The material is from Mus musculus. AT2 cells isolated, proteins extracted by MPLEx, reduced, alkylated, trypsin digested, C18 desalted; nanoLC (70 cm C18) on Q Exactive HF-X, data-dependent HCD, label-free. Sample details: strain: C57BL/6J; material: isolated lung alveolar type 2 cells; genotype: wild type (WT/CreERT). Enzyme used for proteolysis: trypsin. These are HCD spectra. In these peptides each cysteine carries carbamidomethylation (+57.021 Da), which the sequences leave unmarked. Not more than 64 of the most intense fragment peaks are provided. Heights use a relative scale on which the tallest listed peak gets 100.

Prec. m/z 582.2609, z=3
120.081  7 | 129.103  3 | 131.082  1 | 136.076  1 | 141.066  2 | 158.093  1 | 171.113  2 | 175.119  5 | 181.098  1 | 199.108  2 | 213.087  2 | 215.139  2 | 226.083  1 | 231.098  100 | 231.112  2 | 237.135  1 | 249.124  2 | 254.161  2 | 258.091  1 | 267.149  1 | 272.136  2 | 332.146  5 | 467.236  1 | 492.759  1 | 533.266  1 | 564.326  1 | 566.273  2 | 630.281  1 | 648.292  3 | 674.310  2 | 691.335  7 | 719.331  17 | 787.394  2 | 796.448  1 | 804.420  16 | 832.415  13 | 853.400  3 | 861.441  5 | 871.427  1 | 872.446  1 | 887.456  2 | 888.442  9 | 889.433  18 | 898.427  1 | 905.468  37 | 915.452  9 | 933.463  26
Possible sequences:
1. GTEFENDVCEFNKR (60%)
Observed mass: 1743.761 Da
Interpreted peaks:
120.081  7 (imm(F)) | 129.103  3 (?) | 131.082  1 (a2) | 136.076  1 (?) | 141.066  2 (b2-H2O) | 158.093  1 (y1-NH3) | 171.113  2 (?) | 175.119  5 (y1) | 181.098  1 (?) | 199.108  2 (?) | 213.087  2 (?) | 215.139  2 (?) | 226.083  1 (?) | 231.098  100 (?) | 231.112  2 (?) | 237.135  1 (?) | 249.124  2 (?) | 254.161  2 (?) | 258.091  1 (?) | 267.149  1 (?) | 272.136  2 (?) | 332.146  5 (?) | 467.236  1 (?) | 492.759  1 (?) | 533.266  1 (?) | 564.326  1 (y4) | 566.273  2 (?) | 630.281  1 (?) | 648.292  3 (?) | 674.310  2 (?) | 691.335  7 (?) | 719.331  17 (?) | 787.394  2 (?) | 796.448  1 (?) | 804.420  16 (?) | 832.415  13 (?) | 853.400  3 (y6) | 861.441  5 (?) | 871.427  1 (?) | 872.446  1 (?) | 887.456  2 (?) | 888.442  9 (?) | 889.433  18 (?) | 898.427  1 (?) | 905.468  37 (?) | 915.452  9 (?) | 933.463  26 (?)